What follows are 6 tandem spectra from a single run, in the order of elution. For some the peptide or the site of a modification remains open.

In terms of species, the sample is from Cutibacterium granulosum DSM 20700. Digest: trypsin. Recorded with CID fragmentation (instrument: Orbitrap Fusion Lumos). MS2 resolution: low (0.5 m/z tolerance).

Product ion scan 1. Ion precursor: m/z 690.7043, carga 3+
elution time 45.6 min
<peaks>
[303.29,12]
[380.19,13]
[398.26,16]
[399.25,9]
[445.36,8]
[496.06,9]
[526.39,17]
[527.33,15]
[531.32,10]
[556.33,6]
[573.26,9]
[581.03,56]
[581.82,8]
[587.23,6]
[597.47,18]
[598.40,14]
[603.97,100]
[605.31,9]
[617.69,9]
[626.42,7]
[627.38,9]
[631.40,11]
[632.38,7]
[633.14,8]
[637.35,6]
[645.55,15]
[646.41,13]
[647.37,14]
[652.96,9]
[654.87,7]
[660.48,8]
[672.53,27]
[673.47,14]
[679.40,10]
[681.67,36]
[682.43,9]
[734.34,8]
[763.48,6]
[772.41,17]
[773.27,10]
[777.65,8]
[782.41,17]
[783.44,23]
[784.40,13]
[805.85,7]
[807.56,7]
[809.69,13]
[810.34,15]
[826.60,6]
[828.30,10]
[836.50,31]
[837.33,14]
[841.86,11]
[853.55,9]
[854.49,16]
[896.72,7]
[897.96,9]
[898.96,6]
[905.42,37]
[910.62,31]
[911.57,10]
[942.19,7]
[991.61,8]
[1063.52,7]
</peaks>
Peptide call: LFHQTVGLRDEWAQLQK as its M+1 isotope (very strong, 99%)
Modified residues: none; Elemental formula: C94H145N27O26
Assigned peaks:
672.53,y11^2
772.41,y13^2
836.50,y14^2
905.42,y15^2
603.97,y15^3
652.96,y16^3
398.26,b3
526.39,b4
627.38,b5
783.44,b7
777.65,b13^2
841.86,b14^2
897.96,b15^2
763.48,y13-H2O^2
380.19,b3-H2O
784.40,b7 13C

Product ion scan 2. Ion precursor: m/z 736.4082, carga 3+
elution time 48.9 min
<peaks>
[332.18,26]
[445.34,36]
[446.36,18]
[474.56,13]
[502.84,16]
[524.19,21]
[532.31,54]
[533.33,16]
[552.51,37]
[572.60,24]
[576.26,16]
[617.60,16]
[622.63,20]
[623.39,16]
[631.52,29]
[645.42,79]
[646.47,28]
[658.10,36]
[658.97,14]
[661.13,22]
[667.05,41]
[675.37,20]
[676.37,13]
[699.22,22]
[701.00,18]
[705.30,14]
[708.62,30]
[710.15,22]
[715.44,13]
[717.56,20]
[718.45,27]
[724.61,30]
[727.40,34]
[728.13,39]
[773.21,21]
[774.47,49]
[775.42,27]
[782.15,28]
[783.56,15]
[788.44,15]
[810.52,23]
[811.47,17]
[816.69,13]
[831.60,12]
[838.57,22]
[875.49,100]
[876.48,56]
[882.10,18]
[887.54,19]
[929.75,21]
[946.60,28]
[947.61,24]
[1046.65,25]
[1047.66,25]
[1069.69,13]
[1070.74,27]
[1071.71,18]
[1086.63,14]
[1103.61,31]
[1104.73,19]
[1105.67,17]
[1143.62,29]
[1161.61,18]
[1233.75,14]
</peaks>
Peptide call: ILMHQPLGGVGGTATEISINAK (strong, 90%)
Modified residues: none; Elemental formula: C96H163N27O30S; Protein's organism: Cutibacterium granulosum
Assigned peaks:
332.18,y3
445.34,y4
532.31,y5
645.42,y6
774.47,y7
875.49,y8
946.60,y9
1161.61,y12
474.56,b9^2
1046.65,b10
1103.61,b11
552.51,b11^2
631.52,b13^2
667.05,b14^2
717.56,b15^2
782.15,b16^2
838.57,b17^2
882.10,b18^2
658.10,b14-H2O^2
1086.63,y11-H2O or b11-NH3
1143.62,y12-H2O or b12-NH3
533.33,y5 13C
646.47,y6 13C
775.42,y7 13C
876.48,y8 13C
1104.73,b11 13C

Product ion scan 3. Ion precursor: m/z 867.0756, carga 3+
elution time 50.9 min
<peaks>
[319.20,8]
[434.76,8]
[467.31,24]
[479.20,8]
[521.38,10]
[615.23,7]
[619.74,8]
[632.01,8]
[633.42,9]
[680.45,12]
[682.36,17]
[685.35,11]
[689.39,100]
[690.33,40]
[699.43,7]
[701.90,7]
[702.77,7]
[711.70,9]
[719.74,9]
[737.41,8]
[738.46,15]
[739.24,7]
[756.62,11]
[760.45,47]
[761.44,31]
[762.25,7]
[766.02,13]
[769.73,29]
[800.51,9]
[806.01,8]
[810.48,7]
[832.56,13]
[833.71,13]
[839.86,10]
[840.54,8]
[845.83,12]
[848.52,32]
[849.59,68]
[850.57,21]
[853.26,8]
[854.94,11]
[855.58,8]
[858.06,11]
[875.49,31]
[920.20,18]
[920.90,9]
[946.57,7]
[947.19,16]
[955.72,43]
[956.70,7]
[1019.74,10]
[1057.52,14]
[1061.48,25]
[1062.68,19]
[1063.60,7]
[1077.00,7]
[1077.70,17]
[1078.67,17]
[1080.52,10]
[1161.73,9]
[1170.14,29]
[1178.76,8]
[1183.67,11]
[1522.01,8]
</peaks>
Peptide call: FIGETLQM[+15.9949]HHDLVWDAPASDGSR as its M+1 isotope (moderate, 70%); FIGETLQ[+0.9840]M[+15.9949]HHDLVWDAPASDGSR (very weak, 10%); FIGETLQMHHDLVW[+15.9949]DAPASDGSR as its M+1 isotope (very weak, 5%)
Assigned peaks for the first candidate:
319.20,y3
521.38,y5
689.39,y7
760.45,y8
875.49,y9
1061.48,y10
719.74,b12^2
769.73,b13^2
920.20,b15^2
955.72,b16^2
946.57,b16-H2O^2
633.42,a6
690.33,y7 13C

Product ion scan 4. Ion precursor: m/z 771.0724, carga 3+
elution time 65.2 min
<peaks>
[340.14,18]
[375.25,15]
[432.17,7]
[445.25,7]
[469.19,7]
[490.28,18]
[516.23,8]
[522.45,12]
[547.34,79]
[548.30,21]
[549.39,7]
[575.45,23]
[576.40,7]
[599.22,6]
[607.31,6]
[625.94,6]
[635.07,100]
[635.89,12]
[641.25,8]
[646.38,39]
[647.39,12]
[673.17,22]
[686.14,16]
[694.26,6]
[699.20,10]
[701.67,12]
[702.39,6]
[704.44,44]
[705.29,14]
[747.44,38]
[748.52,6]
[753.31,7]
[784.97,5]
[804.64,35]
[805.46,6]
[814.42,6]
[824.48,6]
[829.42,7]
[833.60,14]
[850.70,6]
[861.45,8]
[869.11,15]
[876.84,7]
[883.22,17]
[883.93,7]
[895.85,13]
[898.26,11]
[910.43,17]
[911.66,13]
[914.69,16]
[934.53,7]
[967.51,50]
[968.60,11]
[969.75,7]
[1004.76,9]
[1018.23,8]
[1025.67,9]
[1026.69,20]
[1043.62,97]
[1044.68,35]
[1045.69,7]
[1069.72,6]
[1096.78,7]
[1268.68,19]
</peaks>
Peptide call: SKFVIEPLEPGFGYTVGN[+0.9840]SLR (very strong, 98%)
Modified residues: deamidation on N18; Elemental formula: C107H163N25O32; Protein's organism: Cutibacterium granulosum
Assigned peaks:
375.25,y3
490.28,y4
547.34,y5
646.38,y6
747.44,y7
910.43,y8
967.51,y9
1268.68,y12
635.07,y12^2
699.20,y13^2
804.64,y15^2
869.11,y16^2
575.45,b5
704.44,b6
914.69,b8
1043.62,b9
522.45,b9^2
673.17,b12^2
701.67,b13^2
833.60,b15^2
883.22,b16^2
625.94,y12-H2O^2
445.25,b4-NH3
1025.67,b9-H2O
824.48,b15-H2O^2
548.30,y5 13C
576.40,b5 13C
647.39,y6 13C
705.29,b6 13C
748.52,y7 13C
968.60,y9 13C
1044.68,b9 13C

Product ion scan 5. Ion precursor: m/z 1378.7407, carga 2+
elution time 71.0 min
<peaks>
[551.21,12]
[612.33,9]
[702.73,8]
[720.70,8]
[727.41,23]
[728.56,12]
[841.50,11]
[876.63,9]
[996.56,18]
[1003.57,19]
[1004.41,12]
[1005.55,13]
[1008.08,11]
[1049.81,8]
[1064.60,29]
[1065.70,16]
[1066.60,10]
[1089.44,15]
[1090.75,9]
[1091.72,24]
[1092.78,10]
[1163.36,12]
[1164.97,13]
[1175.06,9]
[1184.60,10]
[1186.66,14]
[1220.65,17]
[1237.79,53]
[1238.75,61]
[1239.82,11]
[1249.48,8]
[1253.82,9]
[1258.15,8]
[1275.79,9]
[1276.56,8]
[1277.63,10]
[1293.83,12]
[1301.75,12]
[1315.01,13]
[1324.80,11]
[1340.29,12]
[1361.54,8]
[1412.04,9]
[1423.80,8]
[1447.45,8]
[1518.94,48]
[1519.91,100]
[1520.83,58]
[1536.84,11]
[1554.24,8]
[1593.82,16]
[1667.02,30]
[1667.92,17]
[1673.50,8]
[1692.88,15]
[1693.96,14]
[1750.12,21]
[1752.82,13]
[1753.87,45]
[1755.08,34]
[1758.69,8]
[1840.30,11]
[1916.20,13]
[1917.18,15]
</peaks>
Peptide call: KLGAELDLYSFPEEVGPGLVLFHPK as its M+1 isotope (strong, 90%)
Modified residues: none; Elemental formula: C131H199N29O36; Protein's organism: Cutibacterium granulosum
Assigned peaks:
1064.60,y10
1518.94,y14
1752.82,y16
612.33,b6
727.41,b7
1003.57,b9
1237.79,b11
1220.65,b11-NH3
1049.81,b20-NH3^2
728.56,b7 13C
1004.41,b9 13C
1065.70,y10 13C

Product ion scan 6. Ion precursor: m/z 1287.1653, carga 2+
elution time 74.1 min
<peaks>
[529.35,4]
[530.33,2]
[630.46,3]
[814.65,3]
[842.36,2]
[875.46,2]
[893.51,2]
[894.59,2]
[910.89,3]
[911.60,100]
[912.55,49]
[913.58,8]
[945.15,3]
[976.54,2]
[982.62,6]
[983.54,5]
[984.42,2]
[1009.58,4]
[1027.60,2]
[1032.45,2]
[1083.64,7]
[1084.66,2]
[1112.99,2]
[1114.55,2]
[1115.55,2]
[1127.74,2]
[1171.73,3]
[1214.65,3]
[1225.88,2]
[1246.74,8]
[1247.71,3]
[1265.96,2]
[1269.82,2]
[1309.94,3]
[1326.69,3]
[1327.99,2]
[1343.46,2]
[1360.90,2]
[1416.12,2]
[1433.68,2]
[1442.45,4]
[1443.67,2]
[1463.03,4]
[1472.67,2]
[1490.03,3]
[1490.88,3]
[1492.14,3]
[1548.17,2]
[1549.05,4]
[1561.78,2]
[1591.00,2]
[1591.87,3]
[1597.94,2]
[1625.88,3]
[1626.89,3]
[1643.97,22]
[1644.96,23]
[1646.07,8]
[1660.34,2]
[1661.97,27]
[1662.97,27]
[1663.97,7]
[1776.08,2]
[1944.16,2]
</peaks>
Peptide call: AEALVLLSDVDSLYTAPPSTPGAER as its M+1 isotope (strong, 90%)
Modified residues: none; Elemental formula: C113H182N28O40; Protein's organism: Cutibacterium granulosum
Assigned peaks:
529.35,y5
630.46,y6
814.65,y8
911.60,y9
982.62,y10
1083.64,y11
1246.74,y12
1326.69,b13
1490.03,b14
1591.00,b15
1661.97,b16
1643.97,b16-H2O
1084.66,y11 13C
1247.71,y12 13C
1490.88,b14 13C
1644.96,b16-H2O 13C
1662.97,b16 13C